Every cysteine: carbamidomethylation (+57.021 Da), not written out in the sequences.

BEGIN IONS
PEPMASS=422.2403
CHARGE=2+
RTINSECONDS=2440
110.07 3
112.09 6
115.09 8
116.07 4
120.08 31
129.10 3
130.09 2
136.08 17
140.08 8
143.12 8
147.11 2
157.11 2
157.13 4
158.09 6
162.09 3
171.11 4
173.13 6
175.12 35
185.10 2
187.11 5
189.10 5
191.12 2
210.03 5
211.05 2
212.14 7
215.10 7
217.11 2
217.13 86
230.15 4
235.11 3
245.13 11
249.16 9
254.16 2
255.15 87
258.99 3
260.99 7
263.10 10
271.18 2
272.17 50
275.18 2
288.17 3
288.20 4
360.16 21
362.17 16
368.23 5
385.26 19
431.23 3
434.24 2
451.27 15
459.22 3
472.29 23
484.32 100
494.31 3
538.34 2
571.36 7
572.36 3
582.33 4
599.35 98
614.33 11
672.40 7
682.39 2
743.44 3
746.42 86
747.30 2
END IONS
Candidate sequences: {"PFDVIPR": "99%"}
Modified residues: none | Monoisotopic mass: 842.4650 Da | Error: +1.2 ppm | Backbone bonds with an ion: 6 of 6 | From protein: Circularly permuted ATP-grasp type 2 domain-containing protein (A1356_02620, A0A177NX68) | Position in protein: 68-74 | Termini: one end was not made by the enzyme | Order not shown by the fragments: none
Ion assignments: y4 (484.32), y5 (599.35), y2-NH3 (255.15), y6 (746.42), a2 (217.13), y2 (272.17), y1 (175.12), F immonium (120.08), b3 (360.16), y3 (385.26), int(FDV) (362.17), b2 (245.13), int(FD) (263.10), int(DV) (215.10), R-NH3 immonium (112.09), y1-NH3 (158.09), y3-NH3 (368.23), int(DV-CO) (187.11), y5-NH3 (582.33), a4 (431.23), b4 (459.22), int(FD-CO) (235.11), y1-H2O (157.11), y2-H2O (254.16)

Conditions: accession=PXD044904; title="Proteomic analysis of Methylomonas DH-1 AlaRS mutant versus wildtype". Taxonomy: Methylomonas sp. The sample: strain: DH-1; material: cells; medium: nitrate mineral salts medium with 20% methane. Enzymatic digestion was performed using trypsin. Spectra were recorded on Q Exactive Plus using HCD fragmentation.